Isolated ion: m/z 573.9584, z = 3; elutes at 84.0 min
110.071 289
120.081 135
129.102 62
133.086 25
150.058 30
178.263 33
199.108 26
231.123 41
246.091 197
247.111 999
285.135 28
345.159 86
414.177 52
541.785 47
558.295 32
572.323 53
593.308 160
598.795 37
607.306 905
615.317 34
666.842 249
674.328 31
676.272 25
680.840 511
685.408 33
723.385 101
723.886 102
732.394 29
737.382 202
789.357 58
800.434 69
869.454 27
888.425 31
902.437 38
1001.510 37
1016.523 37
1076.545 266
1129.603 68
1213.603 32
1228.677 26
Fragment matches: 150.058 is y1+, 247.111 is y2+, 246.091 is b2+, 345.159 is b3+, 572.323 is b5+, 685.408 is b6+, 800.434 is b7+, 1076.545 is b9+, 1213.603 is b10+, 607.306 is b10++, 680.840 is b11++, 737.382 is b12++, 598.795 is b10-NH3++, 285.135 is internal HF, 414.177 is internal FEH, 110.071 is immonium H, 120.081 is immonium F
Peptide matches:
1. MNVKVLDFEHFLPM, 99%
PTMs: none | Formula: C80H122N18O20S2 | Monoisotopic mass: 1718.8524 Da | Precursor mass error: +0.6 ppm | Cleavages seen: 10 of 13 | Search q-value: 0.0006 | Protein match: Myosin light polypeptide 6 (MYL6, P60660) | Position in protein: 60-73 | Taxon: Homo sapiens | Order not shown by the fragments: M1-N2, K4-V5, F8-E9

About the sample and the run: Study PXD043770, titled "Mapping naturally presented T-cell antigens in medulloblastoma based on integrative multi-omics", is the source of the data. This sample is of Homo sapiens origin. Conditions of this sample: material: brain tumor tissue; clinical group: medulloblastoma; extract: HLA class II immunoprecipitation (Tü39 and L243). Keep in mind that nobody digested this sample with a protease before measuring it. Acquisition details: instrument Orbitrap Fusion Lumos, fragmentation HCD.